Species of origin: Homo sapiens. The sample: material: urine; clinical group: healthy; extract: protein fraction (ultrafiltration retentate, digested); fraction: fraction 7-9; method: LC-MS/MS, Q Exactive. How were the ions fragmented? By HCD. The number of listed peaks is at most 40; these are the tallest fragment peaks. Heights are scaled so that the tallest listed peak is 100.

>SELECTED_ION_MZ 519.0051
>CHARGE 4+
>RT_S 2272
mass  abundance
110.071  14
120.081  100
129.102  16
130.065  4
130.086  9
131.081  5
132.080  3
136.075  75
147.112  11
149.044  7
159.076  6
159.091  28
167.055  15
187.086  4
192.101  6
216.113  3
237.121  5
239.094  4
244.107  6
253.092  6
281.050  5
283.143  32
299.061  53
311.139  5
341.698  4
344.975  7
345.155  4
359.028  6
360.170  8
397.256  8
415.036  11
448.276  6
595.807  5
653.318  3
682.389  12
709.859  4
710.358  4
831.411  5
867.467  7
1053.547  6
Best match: FYTGWLDHWGQPHSTIK (near certain)
Elemental formula: C99H133N25O25
Theoretical neutral mass: 2071.9904 Da
Precursor mass error: +0.4 ppm
Intensity explained: 72%
Backbone bonds with an ion: 10 of 16
Protein's organism: Homo sapiens
Neutral mass: 2071.991 Da
Residues the ladder does not order: F1-Y2, G4-W5, G10-Q11, P12-H13, S14-I16
Matched peaks:
120.081 immonium F
136.075 immonium Y
283.143 a2
159.091 immonium W
129.102 y1-H2O
110.071 immonium H
682.389 y6
147.112 y1
130.086 y1-NH3
867.467 y8
253.092 internal DH
448.276 y4
159.076 internal TG
244.107 internal GW
1053.547 y9
831.411 y14²⁺
595.807 y10²⁺
311.139 b2
131.081 internal TG-CO
710.358 y12²⁺ isotope
709.859 y12²⁺
341.698 y6²⁺
345.155 internal TGW
216.113 internal GW-CO
653.318 y11²⁺